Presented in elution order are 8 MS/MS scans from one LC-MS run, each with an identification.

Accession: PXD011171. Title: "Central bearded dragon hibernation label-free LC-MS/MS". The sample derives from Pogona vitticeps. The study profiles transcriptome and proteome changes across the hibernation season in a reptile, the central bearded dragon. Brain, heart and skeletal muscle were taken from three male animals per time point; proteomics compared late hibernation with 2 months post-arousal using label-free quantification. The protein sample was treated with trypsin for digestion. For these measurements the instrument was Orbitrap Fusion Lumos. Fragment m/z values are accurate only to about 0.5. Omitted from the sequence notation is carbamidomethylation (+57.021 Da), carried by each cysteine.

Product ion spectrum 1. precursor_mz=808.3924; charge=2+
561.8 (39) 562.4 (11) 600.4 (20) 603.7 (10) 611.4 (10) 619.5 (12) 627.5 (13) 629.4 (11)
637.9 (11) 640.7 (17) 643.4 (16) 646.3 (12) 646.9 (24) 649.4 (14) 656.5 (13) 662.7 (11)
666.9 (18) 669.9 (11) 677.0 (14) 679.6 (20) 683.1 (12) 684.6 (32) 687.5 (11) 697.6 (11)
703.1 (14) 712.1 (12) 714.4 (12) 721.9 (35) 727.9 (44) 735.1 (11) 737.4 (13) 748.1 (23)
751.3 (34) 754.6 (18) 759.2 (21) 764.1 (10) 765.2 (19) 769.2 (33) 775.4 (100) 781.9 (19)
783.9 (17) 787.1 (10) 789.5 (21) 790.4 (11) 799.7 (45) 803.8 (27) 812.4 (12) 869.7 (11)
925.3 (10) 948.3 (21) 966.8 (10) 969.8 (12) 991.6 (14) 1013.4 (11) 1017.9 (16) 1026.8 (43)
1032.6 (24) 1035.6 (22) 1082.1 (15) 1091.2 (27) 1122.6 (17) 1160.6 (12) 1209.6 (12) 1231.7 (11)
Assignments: 1032.6 is y10, 1160.6 is y11 +Q, 1231.7 is y12 +A, 799.7 is parent-H2O++
Top candidate: KAGQAQGSQEAAGEQR
How sure: fairly confident
Other candidates: none found
Molecular formula: C63H106N24O26
Precursor mass error: -0.5 ppm
Bond coverage: 3 of 15
Source protein: Microtubule-associated protein 1A isoform X1 (MAP1A, A0ABM5EWX5)
Position in protein: 721-736
Taxon: Pogona vitticeps

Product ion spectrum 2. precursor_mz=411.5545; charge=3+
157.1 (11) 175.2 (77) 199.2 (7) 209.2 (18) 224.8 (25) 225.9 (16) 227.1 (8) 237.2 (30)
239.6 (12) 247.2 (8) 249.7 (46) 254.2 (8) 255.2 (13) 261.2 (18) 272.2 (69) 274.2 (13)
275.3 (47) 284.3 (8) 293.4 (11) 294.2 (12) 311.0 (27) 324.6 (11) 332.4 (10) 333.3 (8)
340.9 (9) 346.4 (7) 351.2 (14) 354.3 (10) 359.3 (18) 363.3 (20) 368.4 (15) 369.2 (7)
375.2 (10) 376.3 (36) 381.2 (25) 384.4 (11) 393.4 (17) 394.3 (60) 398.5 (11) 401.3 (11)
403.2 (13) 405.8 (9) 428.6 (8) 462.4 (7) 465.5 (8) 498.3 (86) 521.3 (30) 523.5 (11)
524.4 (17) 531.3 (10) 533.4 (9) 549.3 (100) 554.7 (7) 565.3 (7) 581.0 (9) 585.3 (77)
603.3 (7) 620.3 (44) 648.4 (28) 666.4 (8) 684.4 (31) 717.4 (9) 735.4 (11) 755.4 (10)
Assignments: 175.2 is y1 +R, 272.2 is y2 +P, 401.3 is y3 +E, 498.3 is y4 +P, 249.7 is y4++, 585.3 is y5 +S, 293.4 is y5++, 684.4 is y6 +V, 755.4 is y7 +A, 294.2 is b2 +RH, 381.2 is b3 +S, 549.3 is b5 +PA, 275.3 is b5++, 648.4 is b6 +V, 735.4 is b7 +S, 368.4 is b7++, 157.1 is y1-H2O, 254.2 is y2-H2O, 255.2 is y2-NH3, 284.3 is y5-H2O++, 666.4 is y6-H2O, 363.3 is b3-H2O, 531.3 is b5-H2O, 717.4 is b7-H2O, 405.8 is parent-H2O+++
Top candidate: RHSPAVSPEPR
How sure: confident
Other candidates: none found
Molecular formula: C52H85N19O16
Precursor mass error: -0.4 ppm
Bond coverage: 9 of 10
Source protein: Chromosome alignment-maintaining phosphoprotein 1 (CHAMP1, A0A6J0STF8)
Taxon: Pogona vitticeps

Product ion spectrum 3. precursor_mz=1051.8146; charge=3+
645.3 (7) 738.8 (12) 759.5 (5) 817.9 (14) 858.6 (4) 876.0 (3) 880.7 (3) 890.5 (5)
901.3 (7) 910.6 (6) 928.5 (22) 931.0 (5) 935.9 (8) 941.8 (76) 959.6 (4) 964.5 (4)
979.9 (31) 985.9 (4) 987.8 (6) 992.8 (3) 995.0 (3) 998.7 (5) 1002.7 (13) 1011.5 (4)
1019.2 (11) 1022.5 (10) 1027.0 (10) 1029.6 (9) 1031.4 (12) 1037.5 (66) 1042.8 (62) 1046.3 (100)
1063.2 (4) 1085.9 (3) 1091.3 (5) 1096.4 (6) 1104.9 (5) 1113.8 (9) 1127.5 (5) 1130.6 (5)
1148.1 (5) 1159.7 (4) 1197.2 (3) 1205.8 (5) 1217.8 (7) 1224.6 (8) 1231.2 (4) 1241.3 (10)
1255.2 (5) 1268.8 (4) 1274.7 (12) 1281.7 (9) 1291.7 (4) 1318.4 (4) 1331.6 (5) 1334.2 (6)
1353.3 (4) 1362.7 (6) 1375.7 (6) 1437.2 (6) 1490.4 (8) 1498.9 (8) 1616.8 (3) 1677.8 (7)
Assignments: 645.3 is y7, 928.5 is y10 +PSV, 1029.6 is y11 +T, 1130.6 is y12 +T, 1274.7 is y14 +GS, 1375.7 is y15 +T, 1677.8 is y18 +SSQ, 1148.1 is y24++, 941.8 is y28+++, 979.9 is y29+++ +D, 738.8 is b13++, 1063.2 is b20++, 1113.8 is b21++ +T, 1255.2 is b24++ +PSV, 1334.2 is b26++ +GT, 1362.7 is b27++ +G, 1490.4 is b30++ +PTG, 910.6 is y10-H2O, 1011.5 is y11-H2O, 1281.7 is y26-H2O++, 1046.3 is parent-H2O+++
Top candidate: SEDNQERSRTGSESSQTGSTTPSVGTGPTGR
How sure: fairly confident
Other candidates: none found
Molecular formula: C121H201N43O56
Precursor mass error: +0.6 ppm
Bond coverage: 13 of 30
Source protein: Eukaryotic translation initiation factor 4B (EIF4B, A0A6J0SHE3)
Position in protein: 410-440
Taxon: Pogona vitticeps

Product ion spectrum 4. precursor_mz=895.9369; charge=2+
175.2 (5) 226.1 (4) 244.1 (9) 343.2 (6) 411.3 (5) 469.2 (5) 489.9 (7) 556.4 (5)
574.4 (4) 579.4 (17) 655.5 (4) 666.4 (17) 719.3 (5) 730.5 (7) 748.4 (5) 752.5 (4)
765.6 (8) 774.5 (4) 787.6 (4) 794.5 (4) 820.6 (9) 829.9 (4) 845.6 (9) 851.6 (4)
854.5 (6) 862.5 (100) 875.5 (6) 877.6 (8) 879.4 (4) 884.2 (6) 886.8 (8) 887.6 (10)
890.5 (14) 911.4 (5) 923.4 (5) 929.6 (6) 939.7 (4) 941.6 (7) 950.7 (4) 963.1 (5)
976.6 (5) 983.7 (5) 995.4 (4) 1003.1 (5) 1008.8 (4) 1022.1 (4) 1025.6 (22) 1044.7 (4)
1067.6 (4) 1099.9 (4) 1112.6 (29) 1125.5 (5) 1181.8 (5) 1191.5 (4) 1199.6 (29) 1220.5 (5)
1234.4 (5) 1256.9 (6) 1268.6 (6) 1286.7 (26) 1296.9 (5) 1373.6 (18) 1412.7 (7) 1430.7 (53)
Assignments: 411.3 is y3 +HVR, 579.4 is y5 +PA, 666.4 is y6 +S, 862.5 is y8 +PV, 1025.6 is y9 +Y, 1112.6 is y10 +S, 1199.6 is y11 +S, 1286.7 is y12 +S, 1373.6 is y13 +S, 1430.7 is y14 +G, 1125.5 is b12, 1268.6 is y12-H2O, 1412.7 is y14-H2O, 244.1 is b3-H2O, 343.2 is b4-H2O, 574.4 is b7-H2O, 911.4 is b10-H2O
Top candidate: SSSVGSSSSYPVSPAHVR
How sure: confident
Other candidates: none found
Molecular formula: C75H119N23O28
Precursor mass error: -0.1 ppm
Bond coverage: 10 of 17
Source protein: Plectin isoform X1 (PLEC, A0A6J0ULI9)
Position in protein: 4403-4420
Taxon: Pogona vitticeps

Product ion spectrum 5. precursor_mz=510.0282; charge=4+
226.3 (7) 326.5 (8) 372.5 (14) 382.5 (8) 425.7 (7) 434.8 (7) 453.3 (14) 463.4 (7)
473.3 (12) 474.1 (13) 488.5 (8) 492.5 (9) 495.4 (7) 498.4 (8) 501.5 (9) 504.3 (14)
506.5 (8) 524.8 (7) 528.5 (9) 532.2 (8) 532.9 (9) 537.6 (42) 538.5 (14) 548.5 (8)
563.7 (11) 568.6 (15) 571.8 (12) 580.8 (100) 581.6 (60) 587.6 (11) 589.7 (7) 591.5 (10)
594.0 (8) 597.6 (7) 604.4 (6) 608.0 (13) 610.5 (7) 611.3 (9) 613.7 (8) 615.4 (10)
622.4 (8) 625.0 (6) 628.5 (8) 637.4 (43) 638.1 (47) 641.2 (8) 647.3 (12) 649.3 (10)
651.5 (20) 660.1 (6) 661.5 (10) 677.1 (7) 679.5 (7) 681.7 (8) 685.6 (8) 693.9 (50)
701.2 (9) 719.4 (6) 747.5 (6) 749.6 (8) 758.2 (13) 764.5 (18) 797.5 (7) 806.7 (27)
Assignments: 372.5 is y6++, 537.6 is y9++ +QSD, 580.8 is y10++ +S, 637.4 is y11++ +L, 693.9 is y12++ +L, 758.2 is y13++ +Q, 806.7 is y14++ +P, 651.5 is b6, 326.5 is b6++, 764.5 is b7 +L, 747.5 is b7-NH3, 473.3 is y4-NH3 or y8++, 571.8 is y15+++ or y10-H2O++
Top candidate: VKPTPQLLSQSDRPMSPR
How sure: confident
Other candidates: none found
Molecular formula: C87H149N27O27S
Precursor mass error: +0.0 ppm
Bond coverage: 7 of 17
Source protein: Caskin-1 isoform X1 (CASKIN1, A0ABM5EZ74)
Position in protein: 912-929
Taxon: Pogona vitticeps

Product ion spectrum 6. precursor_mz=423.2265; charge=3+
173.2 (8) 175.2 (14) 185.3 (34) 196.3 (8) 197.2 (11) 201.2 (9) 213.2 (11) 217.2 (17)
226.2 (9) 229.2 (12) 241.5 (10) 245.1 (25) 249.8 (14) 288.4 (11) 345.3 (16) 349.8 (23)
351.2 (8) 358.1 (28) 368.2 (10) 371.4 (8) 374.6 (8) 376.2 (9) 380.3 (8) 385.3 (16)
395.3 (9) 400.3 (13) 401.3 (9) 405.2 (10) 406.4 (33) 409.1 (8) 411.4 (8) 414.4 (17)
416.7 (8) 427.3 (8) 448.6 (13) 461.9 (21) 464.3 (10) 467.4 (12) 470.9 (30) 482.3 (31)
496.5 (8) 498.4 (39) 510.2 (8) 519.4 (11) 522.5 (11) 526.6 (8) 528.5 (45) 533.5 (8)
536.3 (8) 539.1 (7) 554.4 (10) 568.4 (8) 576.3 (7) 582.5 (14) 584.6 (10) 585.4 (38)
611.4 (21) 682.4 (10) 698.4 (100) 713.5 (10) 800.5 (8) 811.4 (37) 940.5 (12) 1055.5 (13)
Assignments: 175.2 is y1 +R, 288.4 is y2 +I, 345.3 is y3 +G, 173.2 is y3++, 482.3 is y4 +H, 611.4 is y5 +E, 698.4 is y6 +S, 349.8 is y6++, 811.4 is y7 +I, 406.4 is y7++, 940.5 is y8 +E, 470.9 is y8++, 1055.5 is y9 +D, 528.5 is y9++, 213.2 is b2 +VL, 519.4 is y9-H2O++, 185.3 is a2
Top candidate: VLDEISEHGIR
How sure: confident
Other candidates: none found
Molecular formula: C54H90N16O19
Precursor mass error: +0.7 ppm
Bond coverage: 9 of 10
Source protein: Septin-2 (LOC110085354, A0A6J0UPD1)
Position in protein: 198-208
Taxon: Pogona vitticeps

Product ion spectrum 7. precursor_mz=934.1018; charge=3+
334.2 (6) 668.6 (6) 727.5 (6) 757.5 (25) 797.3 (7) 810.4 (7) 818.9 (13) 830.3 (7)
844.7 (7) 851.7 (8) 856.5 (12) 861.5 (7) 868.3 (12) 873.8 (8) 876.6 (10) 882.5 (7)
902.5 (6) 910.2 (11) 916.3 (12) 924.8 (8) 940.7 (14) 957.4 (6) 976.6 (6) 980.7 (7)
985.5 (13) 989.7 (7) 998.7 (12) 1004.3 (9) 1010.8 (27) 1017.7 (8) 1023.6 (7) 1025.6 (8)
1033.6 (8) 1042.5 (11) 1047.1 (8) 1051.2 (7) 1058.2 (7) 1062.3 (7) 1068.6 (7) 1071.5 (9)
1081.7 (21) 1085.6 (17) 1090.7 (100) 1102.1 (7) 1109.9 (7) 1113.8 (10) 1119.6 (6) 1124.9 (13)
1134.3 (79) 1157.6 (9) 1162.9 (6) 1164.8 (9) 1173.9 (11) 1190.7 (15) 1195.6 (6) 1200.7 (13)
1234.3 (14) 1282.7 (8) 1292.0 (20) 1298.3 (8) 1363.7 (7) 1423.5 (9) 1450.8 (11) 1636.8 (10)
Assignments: 757.5 is y6, 856.5 is y7 +V, 985.5 is y8 +E, 1113.8 is y9 +K, 1200.7 is y10 +S, 1363.7 is y11 +Y, 1450.8 is y12 +S, 1636.8 is y14 +GE, 818.9 is y14++, 876.6 is y15++ +D, 998.7 is y17++ +DE, 1090.7 is y19++ +PS, 727.5 is y19+++, 1134.3 is y20++ +S, 1190.7 is y21++ +L, 1234.3 is y22++ +S, 1292.0 is y23++ +D, 861.5 is y23+++, 334.2 is b3 +FAD, 989.7 is y17-H2O++, 1081.7 is y19-H2O++, 1282.7 is y23-H2O++, 902.5 is b9-H2O
Top candidate: FADSLSPSDEDGESYSKEVPEVEKR
How sure: confident
Other candidates: none found
Molecular formula: C119H182N30O48
Precursor mass error: +4.0 ppm
Bond coverage: 15 of 24
Source protein: Proenkephalin-A (PENK, A0A6J0V8T0)
Position in protein: 236-260
Taxon: Pogona vitticeps

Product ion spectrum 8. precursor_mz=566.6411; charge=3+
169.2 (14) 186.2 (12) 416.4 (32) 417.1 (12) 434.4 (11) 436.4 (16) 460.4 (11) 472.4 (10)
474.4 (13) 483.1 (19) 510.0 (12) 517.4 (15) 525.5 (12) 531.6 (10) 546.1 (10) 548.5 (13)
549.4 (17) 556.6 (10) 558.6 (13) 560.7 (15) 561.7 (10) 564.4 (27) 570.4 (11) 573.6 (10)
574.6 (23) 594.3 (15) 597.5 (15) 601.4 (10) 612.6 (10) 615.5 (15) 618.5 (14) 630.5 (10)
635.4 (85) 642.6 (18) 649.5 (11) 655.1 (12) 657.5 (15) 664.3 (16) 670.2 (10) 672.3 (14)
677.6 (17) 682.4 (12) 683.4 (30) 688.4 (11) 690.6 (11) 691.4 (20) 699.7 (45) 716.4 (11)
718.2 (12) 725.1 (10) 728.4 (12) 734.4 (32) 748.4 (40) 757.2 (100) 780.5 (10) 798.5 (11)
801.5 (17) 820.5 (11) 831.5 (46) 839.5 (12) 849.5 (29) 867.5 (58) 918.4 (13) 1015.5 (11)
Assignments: 436.4 is y3 +FRN, 564.4 is y4 +Q, 635.4 is y5 +A, 734.4 is y6 +V, 831.5 is y7 +P, 416.4 is y7++, 918.4 is y8 +S, 1015.5 is y9 +P, 699.7 is y12++ +IRI, 757.2 is y13++ +D, 186.2 is b2 +GQ, 570.4 is b5 +DIR, 683.4 is b6 +I, 780.5 is b7 +P, 867.5 is b8 +S, 434.4 is b8++, 483.1 is b9++ +P, 849.5 is b8-H2O, 560.7 is parent-H2O+++
Top candidate: GQDIRIPSPVAQFRN
How sure: confident
Other candidates: none found
Molecular formula: C74H120N24O22
Precursor mass error: +0.3 ppm
Bond coverage: 10 of 14
Source protein: Creatine kinase U-type, mitochondrial (CKMT1A, A0ABM5EZ09)
Position in protein: 404-418
Taxon: Pogona vitticeps